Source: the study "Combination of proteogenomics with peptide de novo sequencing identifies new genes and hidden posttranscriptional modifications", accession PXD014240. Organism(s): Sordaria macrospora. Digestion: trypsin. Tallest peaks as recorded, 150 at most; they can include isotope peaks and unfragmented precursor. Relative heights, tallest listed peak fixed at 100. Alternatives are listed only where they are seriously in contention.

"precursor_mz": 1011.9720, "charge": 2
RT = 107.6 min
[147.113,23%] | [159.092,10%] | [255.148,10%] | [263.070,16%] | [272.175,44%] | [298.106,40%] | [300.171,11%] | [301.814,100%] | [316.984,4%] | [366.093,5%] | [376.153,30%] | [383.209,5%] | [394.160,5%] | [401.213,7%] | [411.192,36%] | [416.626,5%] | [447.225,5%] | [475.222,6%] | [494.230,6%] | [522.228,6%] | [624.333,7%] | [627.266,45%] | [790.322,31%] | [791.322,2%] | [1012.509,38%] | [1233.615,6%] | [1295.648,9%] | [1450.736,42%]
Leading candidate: WLTYEELANLYSELC(triox)K, toss-up
Annotated peaks: y1 = 147.113, W immonium = 159.092, a2 = 272.175, y2 = 298.106, b2 = 300.171, b3-H2O = 383.209, y3-NH3 = 394.160, y3 = 411.192, y4-H2O = 522.228, y5 = 627.266, y6 = 790.322, y6 13C = 791.322, b10 = 1233.615